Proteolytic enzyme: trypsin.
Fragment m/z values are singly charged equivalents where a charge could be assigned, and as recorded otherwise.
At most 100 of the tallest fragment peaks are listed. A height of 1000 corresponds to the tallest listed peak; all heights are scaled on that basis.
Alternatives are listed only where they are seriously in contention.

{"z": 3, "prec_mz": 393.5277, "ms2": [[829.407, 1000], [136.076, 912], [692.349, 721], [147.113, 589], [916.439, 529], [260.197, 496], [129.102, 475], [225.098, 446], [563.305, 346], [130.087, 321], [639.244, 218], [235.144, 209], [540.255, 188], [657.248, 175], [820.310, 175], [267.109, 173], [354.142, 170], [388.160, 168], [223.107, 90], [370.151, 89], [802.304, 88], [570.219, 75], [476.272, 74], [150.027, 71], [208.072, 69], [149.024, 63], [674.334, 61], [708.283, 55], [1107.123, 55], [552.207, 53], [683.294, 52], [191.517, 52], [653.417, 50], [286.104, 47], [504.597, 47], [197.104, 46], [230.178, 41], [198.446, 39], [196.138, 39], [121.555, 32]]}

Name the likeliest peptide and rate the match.
VYSHESSELK, probability 0.99

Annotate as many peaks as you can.
129.102 [y1-H2O], 130.087 [y1-NH3], 136.076 [immonium Y], 147.113 [y1], 197.104 [int. SH-CO], 225.098 [int. SH], 235.144 [a2], 260.197 [y2], 267.109 [int. HE], 354.142 [int. SHE], 370.151 [int. YSH-H2O], 388.160 [int. YSH], 476.272 [y4], 540.255 [y9 2+], 563.305 [y5], 674.334 [y6-H2O], 692.349 [y6], 829.407 [y7], 916.439 [y8]

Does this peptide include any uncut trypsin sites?
None.